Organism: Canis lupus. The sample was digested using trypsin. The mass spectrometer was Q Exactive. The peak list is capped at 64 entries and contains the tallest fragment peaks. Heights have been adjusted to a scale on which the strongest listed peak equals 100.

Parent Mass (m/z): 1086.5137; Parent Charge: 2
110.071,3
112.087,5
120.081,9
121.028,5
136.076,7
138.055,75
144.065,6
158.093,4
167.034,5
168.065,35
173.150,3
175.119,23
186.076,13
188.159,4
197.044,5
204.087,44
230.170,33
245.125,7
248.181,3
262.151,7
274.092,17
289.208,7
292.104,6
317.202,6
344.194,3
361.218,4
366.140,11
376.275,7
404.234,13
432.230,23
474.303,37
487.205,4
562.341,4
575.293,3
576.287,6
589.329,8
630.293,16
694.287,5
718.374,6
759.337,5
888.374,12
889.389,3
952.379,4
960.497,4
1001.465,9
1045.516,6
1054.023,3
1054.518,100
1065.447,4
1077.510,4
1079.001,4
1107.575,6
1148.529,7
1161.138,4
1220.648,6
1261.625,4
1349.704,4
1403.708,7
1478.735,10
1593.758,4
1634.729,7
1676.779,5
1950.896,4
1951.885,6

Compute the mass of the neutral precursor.
Take the m/z, subtract 1.00728, multiply what remains by 2, and you get 2171.013 Da.

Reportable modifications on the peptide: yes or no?
Yes, the peptide carries a TMT 6/10/11-plex tag on the N-terminus and oxidation on M3.

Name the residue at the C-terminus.
Arginine (R).

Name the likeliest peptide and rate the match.
#1 (+229.16)-SDM(+15.99)DEELFLEEDIVSR (0.99)

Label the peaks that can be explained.
y1 175.12
y2 262.15
y3 361.22
y4 474.30
y5 589.33
y6 718.37
y8 960.50
y9 1107.58
y10 1220.65
y11 1349.70
y12 1478.74
y13 1593.76
b1 317.20
b2 432.23
b4 694.29
b6 952.38
b7 1065.45
y1-NH3 158.09
y2-NH3 245.13
y3-NH3 344.19
b4-CH4SO 630.29
b5-CH4SO 759.34
b6-CH4SO 888.37
b7-CH4SO 1001.47
b8-CH4SO 1148.53
b12-CH4SO 1634.73
a1 289.21
a2 404.23
precursor-CH4SO^2 1054.52
precursor-H2O^2 1077.51
internal DEEL 487.21
immonium R-NH3 112.09
immonium F 120.08
cleaved tag 230.17

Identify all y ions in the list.
y1, y2, y3, y4, y5, y6, y8, y9, y10, y11, y12 and y13.

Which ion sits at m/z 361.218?
m/z 361.218 is assigned as y3, that is, the last 3 residues (VSR), charge 1+.

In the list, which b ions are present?
b1, b2, b4, b6 and b7.